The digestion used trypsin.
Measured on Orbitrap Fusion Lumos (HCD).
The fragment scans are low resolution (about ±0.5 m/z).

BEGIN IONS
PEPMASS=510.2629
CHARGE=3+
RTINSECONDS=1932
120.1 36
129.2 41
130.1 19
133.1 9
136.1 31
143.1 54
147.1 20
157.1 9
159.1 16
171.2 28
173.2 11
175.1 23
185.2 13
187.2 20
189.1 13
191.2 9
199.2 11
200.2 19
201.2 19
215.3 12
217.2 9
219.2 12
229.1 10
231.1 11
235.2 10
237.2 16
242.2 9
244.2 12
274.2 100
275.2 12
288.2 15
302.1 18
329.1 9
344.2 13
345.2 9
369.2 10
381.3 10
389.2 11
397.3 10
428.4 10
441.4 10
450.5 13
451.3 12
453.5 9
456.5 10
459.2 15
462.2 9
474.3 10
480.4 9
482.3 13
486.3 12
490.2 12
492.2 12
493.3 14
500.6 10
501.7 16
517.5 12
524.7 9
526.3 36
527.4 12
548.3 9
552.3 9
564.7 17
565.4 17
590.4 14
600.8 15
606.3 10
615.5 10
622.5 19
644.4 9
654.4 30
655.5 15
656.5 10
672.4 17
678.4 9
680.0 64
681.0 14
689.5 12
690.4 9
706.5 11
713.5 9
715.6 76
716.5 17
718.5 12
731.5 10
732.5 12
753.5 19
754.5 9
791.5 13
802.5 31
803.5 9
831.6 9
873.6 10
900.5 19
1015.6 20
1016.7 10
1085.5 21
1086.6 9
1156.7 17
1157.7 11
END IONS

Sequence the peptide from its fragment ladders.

The precursor at m/z 510.2629, charge 3+, has a neutral mass of 1527.767 Da.

y series, C-terminal end first, starting from the mass of water plus a proton (19.018):
y1 175.1: +156.1 = R
y2 274.2: +99.1 = V
y3 389.2: +115.0 = D
y4 526.3: +137.1 = H
y5 654.4: +128.1 = K/Q
y6 753.5: +99.1 = V
y7 900.5: +147.0 = F
y8 1015.6: +115.1 = D
Difference between MH+ and the last y ion: 513.2 = residues not identified by this step

These singly charged ions give only part of the sequence: [513.2 Da]DFV(K/Q)HDVR.

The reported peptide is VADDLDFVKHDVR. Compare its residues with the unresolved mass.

513.2 Da is VADDL, whose residues add up to 513.243.
Peptide mass: 1527.768 Da (calculated).

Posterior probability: 0.99
Peak assignments: y1 175.1 | y2 274.2 | y3 389.2 | y4 526.3 | y5 654.4 | y6 753.5 | y7 900.5 | y8 1015.6 | y10²⁺ 622.5 | y11²⁺ 680.0 | y12²⁺ 715.6 | b2 171.2 | y1-H2O 157.1 | a2 143.1 | F immonium 120.1 | y4 iso1 527.4 | y5 iso1 655.5 | y6 iso1 754.5 | y8 iso1 1016.7